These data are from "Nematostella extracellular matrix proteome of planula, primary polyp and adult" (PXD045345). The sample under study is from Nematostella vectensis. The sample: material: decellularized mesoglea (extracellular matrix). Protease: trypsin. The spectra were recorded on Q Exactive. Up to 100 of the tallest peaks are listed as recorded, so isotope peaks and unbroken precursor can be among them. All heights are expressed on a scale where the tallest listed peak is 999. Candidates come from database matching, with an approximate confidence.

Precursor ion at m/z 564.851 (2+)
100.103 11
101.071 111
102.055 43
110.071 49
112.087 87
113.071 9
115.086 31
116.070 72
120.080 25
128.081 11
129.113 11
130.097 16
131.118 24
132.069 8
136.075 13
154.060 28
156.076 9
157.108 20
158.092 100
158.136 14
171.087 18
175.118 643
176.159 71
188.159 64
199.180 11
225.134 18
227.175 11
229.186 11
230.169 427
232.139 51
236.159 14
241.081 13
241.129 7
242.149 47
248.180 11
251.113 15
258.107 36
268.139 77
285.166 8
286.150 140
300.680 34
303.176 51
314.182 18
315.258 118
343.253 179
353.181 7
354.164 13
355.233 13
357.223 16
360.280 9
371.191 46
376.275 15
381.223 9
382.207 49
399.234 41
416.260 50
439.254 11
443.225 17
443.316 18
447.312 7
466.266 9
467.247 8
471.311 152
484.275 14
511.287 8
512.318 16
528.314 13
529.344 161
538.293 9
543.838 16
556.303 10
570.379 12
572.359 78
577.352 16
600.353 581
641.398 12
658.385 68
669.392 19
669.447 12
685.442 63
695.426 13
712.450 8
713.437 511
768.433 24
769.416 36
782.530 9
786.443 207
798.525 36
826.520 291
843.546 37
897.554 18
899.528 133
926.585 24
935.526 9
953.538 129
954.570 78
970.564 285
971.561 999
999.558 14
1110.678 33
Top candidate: [TMT6plex]-LQELLQR
How sure: high
Alternatives: [TMT6plex]-LQEIIQR, very low
PTMs: a TMT 6/10/11-plex tag on the N-terminus
Chemical formula: C47[13C]4H90N13[15N]O14
Theoretical neutral mass: 1127.6865 Da
Intensity explained: 63%
Backbone bonds with an ion: 6 of 6
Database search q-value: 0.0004
Order not fixed by the main ion series: none
Annotation for the leading candidate:
Imm-Q 101.07
Imm-E 102.06
Imm-R-NH3 112.09
Imm-R 129.11
y1-H2O 157.11
y1-NH3 158.09
y1 175.12
internal LL-CO 199.18
internal LL 227.18
cleaved tag 230.17
internal LQ 242.15
internal QE 258.11
y2-H2O 285.17
y2-NH3 286.15
y2 303.18
a1 315.26
b1 343.25
internal QEL-H2O 353.18
internal LLQ 355.23
internal QEL 371.19
y3-NH3 399.23
y3 416.26
a2 443.32
b2 471.31
internal QELL 484.28
y4-NH3 512.32
y4 529.34
a3 572.36
b3 600.35
y5 658.39
a4 685.44
b4-H2O 695.43
b4 713.44
y6-H2O 768.43
y6-NH3 769.42
y6 786.44
a5 798.53
b5 826.52
a6 926.59
b6 954.57